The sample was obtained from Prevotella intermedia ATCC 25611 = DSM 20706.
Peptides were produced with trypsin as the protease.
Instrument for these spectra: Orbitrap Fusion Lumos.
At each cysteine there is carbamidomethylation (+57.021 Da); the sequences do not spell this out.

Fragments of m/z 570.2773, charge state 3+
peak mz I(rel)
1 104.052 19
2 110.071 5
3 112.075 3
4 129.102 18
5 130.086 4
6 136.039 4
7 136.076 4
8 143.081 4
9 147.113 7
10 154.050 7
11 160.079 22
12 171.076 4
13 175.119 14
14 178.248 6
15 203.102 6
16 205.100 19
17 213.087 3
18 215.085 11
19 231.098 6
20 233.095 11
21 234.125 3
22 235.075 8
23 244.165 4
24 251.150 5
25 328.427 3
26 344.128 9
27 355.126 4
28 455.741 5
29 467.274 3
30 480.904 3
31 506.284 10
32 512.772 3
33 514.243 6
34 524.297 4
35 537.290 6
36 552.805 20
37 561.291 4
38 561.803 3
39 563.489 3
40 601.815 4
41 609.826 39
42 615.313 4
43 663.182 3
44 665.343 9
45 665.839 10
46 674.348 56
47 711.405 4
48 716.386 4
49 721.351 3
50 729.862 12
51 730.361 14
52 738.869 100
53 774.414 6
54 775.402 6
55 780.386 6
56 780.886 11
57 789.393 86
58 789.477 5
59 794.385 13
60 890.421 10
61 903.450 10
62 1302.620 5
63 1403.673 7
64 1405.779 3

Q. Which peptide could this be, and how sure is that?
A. MTEENGNSLARPPHR (confident, 99%)

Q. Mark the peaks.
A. y1 175.119; y4 506.284; y8++ 467.274; y9++ 524.297; y10++ 552.805; y11++ 609.826; y12++ 674.348; y13++ 738.869; y14++ 789.393; b2 233.095; y12-H2O++ 665.343; y12-NH3++ 665.839; y13-H2O++ 729.862; y13-NH3++ 730.361; y14-H2O++ 780.386; y14-NH3++ 780.886; b2-H2O 215.085; b3-H2O 344.128; a2 205.100; internal-TE-CO 203.102; internal-TE-H2O 213.087; internal-TE 231.098; M immonium 104.052; H immonium 110.071